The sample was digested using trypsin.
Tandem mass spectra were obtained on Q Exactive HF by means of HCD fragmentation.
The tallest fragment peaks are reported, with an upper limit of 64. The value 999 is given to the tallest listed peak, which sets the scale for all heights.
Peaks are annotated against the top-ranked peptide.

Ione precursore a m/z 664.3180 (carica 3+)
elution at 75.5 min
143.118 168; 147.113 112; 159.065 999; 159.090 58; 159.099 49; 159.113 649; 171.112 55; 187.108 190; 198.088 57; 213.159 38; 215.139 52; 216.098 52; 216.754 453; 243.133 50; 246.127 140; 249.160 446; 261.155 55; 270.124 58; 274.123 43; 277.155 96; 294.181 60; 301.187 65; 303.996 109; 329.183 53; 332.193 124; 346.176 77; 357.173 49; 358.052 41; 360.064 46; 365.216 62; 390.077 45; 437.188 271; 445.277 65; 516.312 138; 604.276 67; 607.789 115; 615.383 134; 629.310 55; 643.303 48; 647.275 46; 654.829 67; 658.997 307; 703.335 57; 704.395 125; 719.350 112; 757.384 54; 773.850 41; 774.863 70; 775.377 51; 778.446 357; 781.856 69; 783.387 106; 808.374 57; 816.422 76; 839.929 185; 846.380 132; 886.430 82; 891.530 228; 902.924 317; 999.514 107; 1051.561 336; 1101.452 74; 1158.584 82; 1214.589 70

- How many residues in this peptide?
  17 residues in total.

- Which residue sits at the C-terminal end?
  Residue: lysine (K).

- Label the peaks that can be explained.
  147.113: y1 +K; 294.181: y2 +F; 365.216: y3 +A; 704.395: y6 +PIE; 607.789: y10^2+; 643.303: y11^2+ +A; 781.856: y13^2+ +NY; 846.380: y14^2+ +E; 902.924: y15^2+ +L; 187.108: b2 +SV; 277.155: y2-NH3; 159.113: a2

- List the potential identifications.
  1. SVLENYAHEEDPIEAFK (very strong, 99%)

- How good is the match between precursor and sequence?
  We calculate m/z 664.3179, so the error is +0.1 ppm.

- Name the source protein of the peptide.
  Mitochondrial import inner membrane translocase subunit TIM50 (timm50, Q6NWD4), residues 331 to 347.

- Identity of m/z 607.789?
  mz=607.789; ion=y10^2+; description=the last 10 residues (HEEDPIEAFK), charge 2+

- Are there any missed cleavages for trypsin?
  No, none.